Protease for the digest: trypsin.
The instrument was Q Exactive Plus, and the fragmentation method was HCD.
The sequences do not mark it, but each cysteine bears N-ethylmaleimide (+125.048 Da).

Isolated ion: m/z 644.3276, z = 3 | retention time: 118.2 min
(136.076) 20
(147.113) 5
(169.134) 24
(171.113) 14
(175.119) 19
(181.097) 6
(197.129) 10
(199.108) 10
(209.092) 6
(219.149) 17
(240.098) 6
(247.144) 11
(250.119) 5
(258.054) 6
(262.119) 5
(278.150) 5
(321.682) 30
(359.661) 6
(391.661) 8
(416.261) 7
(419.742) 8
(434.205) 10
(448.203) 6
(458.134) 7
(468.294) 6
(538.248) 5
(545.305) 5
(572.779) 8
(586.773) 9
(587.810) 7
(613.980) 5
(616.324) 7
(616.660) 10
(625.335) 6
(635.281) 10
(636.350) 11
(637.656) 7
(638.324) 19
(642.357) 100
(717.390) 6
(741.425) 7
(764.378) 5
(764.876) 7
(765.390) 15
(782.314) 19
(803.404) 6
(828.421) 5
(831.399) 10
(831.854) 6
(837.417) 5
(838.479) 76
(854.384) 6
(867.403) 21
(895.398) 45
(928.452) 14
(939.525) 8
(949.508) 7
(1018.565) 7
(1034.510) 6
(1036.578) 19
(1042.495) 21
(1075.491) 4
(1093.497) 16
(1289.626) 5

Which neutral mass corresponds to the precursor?
First m/z − 1.00728, then × 3: 1929.961 Da.

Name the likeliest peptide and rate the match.
* AYRDEM[Oxidation]LPTPVPEIQR | firm

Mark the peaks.
- 642.357: y(5)
- 838.479: y(7)
- 895.398: b(7)
- 321.682: y(5)(2+)
- 169.134: internal PV-CO
- 867.403: a(7)
- 136.076: imm(Y)
- 175.119: y(1)
- 638.324: precursor-H2O(3+)
- 782.314: b(6)
- 1036.578: y(9)
- 1093.497: b(9)
- 928.452: b(8)-CH4SO
- 171.113: internal PT-CO
- 197.129: internal PV
- 199.108: internal PT
- 635.281: b(5)
- 831.399: b(7)-CH4SO
- 586.773: b(10)-H2O(2+)
- 419.742: y(7)(2+)
- 939.525: y(8)
- 391.661: b(6)(2+)
- 741.425: y(6)
- 416.261: y(3)
- 1018.565: y(9)-H2O
- 181.097: internal PT-H2O
- 625.335: y(5)-NH3
- 448.203: b(7)(2+)
- 538.248: b(9)-H2O(2+)
- 545.305: y(4)
- 1289.626: b(11)
- 1075.491: b(9)-H2O

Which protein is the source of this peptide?
ATP-dependent RNA helicase DHX8 (pea, A1Z9L3), residues 928 to 943.